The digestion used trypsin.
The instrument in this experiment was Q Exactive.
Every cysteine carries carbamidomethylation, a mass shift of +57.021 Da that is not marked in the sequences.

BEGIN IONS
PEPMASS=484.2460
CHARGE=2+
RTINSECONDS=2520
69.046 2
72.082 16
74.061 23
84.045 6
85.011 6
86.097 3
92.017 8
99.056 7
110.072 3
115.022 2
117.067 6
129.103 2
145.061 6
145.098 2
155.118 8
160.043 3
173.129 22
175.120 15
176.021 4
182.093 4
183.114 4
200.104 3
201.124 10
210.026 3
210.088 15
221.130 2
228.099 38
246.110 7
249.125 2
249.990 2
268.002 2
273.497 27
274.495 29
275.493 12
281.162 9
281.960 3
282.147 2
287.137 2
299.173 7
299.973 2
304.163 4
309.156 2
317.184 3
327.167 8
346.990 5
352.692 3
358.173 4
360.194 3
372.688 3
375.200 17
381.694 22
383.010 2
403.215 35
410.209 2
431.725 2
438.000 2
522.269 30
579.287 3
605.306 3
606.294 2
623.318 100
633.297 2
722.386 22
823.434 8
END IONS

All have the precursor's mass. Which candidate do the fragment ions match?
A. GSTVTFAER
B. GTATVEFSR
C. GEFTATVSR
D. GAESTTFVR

GSTVTFAER, choice A. Number of matched b and y ions: 9 for A, 1 for B, 1 for C and 1 for D.

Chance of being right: 0.99
Peaks accounted for:
m/z 175.120: y1
m/z 304.163: y2
m/z 375.200: y3
m/z 522.269: y4
m/z 623.318: y5
m/z 722.386: y6
m/z 823.434: y7
m/z 145.061: b2
m/z 246.110: b3
m/z 287.137: y2-NH3
m/z 358.173: y3-NH3
m/z 605.306: y5-H2O
m/z 606.294: y5-NH3
m/z 352.692: y6-H2O^2+
m/z 403.215: y7-H2O^2+
m/z 228.099: b3-H2O
m/z 327.167: b4-H2O
m/z 117.067: a2
m/z 173.129: TV-CO internal
m/z 183.114: TV-H2O internal
m/z 201.124: TV internal
m/z 221.130: TF-CO internal
m/z 249.125: TF internal
m/z 72.082: immonium V
m/z 74.061: immonium T
m/z 84.045: immonium E-H2O